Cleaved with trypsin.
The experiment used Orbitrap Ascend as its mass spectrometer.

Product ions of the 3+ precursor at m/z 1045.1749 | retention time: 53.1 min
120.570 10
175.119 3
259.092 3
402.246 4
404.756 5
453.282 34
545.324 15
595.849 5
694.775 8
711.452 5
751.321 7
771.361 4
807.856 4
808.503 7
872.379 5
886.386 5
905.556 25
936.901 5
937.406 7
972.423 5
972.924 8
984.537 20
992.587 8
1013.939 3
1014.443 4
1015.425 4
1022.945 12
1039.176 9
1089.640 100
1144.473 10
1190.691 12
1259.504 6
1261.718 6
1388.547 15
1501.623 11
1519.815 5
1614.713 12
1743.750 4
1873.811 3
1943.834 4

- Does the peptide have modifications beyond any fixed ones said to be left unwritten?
  Negative.

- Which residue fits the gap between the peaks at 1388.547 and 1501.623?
  Measured gap 113.076 versus residue mass 113.084: a match to leucine or isoleucine (L/I).

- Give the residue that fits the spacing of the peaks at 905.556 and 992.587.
  Measured gap 87.031 versus residue mass 87.032: a match to serine (S).

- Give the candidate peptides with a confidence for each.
  - RQVEEEDEEDELIEEATPSPPPIVVQR (99%)

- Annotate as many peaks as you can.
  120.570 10 ?
175.119 3 y1
259.092 3 internal EE
402.246 4 y3
404.756 5 y7(2+)
453.282 34 y8(2+)
545.324 15 y10(2+)
595.849 5 y11(2+)
694.775 8 b11(2+)
711.452 5 y6
751.321 7 b12(2+)
771.361 4 b6
807.856 4 b13(2+)
808.503 7 y7
872.379 5 b14(2+)
886.386 5 b7
905.556 25 y8
936.901 5 b15(2+)
937.406 7 b15(2+) M+1
972.423 5 b16(2+)
972.924 8 b16(2+) M+1
984.537 20 ?
992.587 8 y9
1013.939 3 b17-H2O(2+)
1014.443 4 b17-H2O(2+) M+1
1015.425 4 b8
1022.945 12 b17(2+)
1039.176 9 precursor-H2O(3+)
1089.640 100 y10
1144.473 10 b9
1190.691 12 y11
1259.504 6 b10
1261.718 6 y12
1388.547 15 b11
1501.623 11 b12
1519.815 5 y14
1614.713 12 b13
1743.750 4 b14
1873.811 3 ?
1943.834 4 b16

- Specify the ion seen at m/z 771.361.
  Identity of m/z 771.361: b6 - the first 6 residues (RQVEEE), charge 1+.

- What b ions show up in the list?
  b6, b7, b8, b9, b10, b11, b12, b13, b14, b15, b16 and b17.

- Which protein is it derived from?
  Chromosome condensation protein dpy-27 (dpy-27, P48996), residues 1436 to 1462.

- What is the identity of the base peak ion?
  The signal at m/z 1089.640 corresponds to y10, namely the last 10 residues (PSPPPIVVQR), charge 1+.